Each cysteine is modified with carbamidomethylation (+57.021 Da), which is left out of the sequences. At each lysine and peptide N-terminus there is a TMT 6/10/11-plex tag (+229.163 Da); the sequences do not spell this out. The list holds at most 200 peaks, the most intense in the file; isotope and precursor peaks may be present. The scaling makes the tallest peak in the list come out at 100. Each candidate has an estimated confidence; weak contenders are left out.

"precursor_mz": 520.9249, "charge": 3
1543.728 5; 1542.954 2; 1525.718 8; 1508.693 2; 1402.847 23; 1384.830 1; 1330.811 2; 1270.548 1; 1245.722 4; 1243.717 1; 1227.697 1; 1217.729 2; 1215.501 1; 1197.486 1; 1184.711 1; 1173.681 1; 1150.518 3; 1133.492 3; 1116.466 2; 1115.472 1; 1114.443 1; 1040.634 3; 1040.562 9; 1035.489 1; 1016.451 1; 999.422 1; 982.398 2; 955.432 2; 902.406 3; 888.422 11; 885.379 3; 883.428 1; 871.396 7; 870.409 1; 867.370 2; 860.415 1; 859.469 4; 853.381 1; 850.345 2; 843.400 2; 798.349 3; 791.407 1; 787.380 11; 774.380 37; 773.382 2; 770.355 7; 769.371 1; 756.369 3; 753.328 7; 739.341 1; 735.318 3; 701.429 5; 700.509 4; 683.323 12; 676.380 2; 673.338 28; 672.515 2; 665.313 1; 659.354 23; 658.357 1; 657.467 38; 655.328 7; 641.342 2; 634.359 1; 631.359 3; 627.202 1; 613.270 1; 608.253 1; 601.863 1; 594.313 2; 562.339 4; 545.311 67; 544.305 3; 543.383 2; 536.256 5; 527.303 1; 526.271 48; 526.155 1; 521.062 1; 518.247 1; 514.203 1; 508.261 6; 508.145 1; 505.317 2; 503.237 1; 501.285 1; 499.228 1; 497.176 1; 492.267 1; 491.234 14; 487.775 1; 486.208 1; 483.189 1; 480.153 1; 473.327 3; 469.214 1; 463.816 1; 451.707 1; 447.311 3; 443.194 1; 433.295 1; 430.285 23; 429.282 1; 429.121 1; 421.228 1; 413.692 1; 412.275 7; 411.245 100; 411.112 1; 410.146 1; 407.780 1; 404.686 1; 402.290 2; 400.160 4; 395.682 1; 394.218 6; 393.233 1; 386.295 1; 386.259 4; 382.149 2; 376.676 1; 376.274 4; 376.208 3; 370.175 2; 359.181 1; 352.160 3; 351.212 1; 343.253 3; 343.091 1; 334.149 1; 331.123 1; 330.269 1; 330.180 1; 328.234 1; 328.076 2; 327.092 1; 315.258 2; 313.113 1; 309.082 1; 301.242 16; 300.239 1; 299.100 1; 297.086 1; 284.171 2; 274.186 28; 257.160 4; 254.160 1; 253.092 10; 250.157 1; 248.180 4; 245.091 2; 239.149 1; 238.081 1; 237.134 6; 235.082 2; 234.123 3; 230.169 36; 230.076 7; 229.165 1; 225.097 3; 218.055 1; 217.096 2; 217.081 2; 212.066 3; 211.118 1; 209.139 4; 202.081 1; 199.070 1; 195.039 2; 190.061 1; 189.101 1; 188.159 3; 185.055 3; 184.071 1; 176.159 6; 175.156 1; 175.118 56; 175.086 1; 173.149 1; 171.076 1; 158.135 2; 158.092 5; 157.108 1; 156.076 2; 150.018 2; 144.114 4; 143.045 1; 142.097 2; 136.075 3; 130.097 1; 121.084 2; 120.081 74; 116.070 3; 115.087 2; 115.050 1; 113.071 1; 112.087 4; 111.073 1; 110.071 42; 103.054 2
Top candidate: VTDNDNFDHVR - 0.99
Modifications: only the fixed ones | Elemental formula: C63[13C]4H102N19[15N]O23 | Theoretical neutral mass: 1559.7531 Da | Matched intensity: 68% | Backbone bonds with an ion: 9 of 10 | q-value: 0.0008 | Protein match: Cadherin domain-containing protein (NEMVEDRAFT_v1g207897, A7S788) | Position in protein: 394-404 | Protein's organism: Nematostella vectensis | Observed mass: 1559.753 Da | Order not fixed by the main ion series: V1-T2
Labelled peaks: 110.07 = H immonium; 111.07 = H immonium isotope; 112.09 = R-NH3 immonium; 120.08 = F immonium; 121.08 = F immonium isotope; 157.11 = y1-H2O; 158.09 = y1-NH3; 175.12 = y1; 199.07 = int(TD-H2O); 202.08 = int(DN-CO); 209.14 = int(HV-CO); 217.08 = int(TD); 225.10 = int(DH-CO); 230.08 = int(DN); 230.17 = whole tag; 237.13 = int(HV); 253.09 = int(DH); 257.16 = y2-NH3; 274.19 = y2; 301.24 = a1; 313.11 = int(TDN-H2O); 331.12 = int(TDN); 352.16 = int(DHV); 393.23 = y3-H2O; 394.22 = y3-NH3; 400.16 = int(FDH); 402.29 = a2; 411.25 = y3; 412.28 = b2-H2O; 430.29 = b2; 443.19 = y7-NH3 2+; 451.71 = y7 2+; 499.23 = int(FDHV); 508.26 = y4-H2O; 514.20 = int(NFDH); 526.27 = y4; 527.30 = b3-H2O; 545.31 = b3; 608.25 = y10-NH3 2+; 631.36 = a4; 641.34 = b4-H2O; 655.33 = y5-H2O; 659.35 = b4; 673.34 = y5; 756.37 = b5-H2O; 769.37 = y6-H2O; 770.36 = y6-NH3; 774.38 = b5; 787.38 = y6; 870.41 = b6-H2O; 871.40 = b6-NH3; 885.38 = y7-NH3; 888.42 = b6; 902.41 = y7; 999.42 = y8-NH3; 1016.45 = y8; 1035.49 = b7; 1114.44 = y9-NH3; 1133.49 = b8-NH3; 1150.52 = b8; 1215.50 = y10-NH3; 1270.55 = b9-NH3

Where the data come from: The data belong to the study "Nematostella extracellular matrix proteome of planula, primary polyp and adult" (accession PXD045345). Sample source (organism): Nematostella vectensis. The sample: material: decellularized mesoglea (extracellular matrix). The peptides result from digestion with trypsin. Data were collected on Q Exactive.